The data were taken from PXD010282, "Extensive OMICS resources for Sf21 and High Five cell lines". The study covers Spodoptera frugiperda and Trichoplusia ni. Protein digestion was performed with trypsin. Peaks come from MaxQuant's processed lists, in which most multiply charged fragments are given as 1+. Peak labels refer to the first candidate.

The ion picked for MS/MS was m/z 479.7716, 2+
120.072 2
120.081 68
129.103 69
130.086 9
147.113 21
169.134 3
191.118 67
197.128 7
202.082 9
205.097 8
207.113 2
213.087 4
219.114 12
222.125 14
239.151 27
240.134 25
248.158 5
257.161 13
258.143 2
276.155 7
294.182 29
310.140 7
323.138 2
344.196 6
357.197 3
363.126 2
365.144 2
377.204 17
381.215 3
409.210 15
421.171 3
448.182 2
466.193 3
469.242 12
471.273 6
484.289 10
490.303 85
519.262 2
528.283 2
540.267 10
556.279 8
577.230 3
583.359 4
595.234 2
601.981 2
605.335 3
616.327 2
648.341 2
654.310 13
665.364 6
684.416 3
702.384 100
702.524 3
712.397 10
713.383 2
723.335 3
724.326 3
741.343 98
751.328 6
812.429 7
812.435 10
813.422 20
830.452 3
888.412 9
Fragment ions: y6 702.384; y4 490.303; y1-18 129.103; immonium F 120.081; y2 294.182; b2-18 239.151; b2-17 240.134; y1 147.113; y7-17 813.422; PDPV internal 409.210; b2 257.161; b4 469.242; y1-17 130.086; PDPVF internal 556.279; b7 812.429; PDP internal 310.140; PV internal 197.128; PVF internal 344.196; b6 665.364; PD internal 213.087; y5 605.335; PV-28 internal 169.134; b6-17 648.341
Sequence: KQPDPVFK
Estimated probability: 0.99
Modifications: none
Monoisotopic mass: 957.5284 Da
Share of listed intensity explained: 59%
Bonds covered: 5 of 7
Residues whose order the peaks leave open: K1-Q2, P5-V6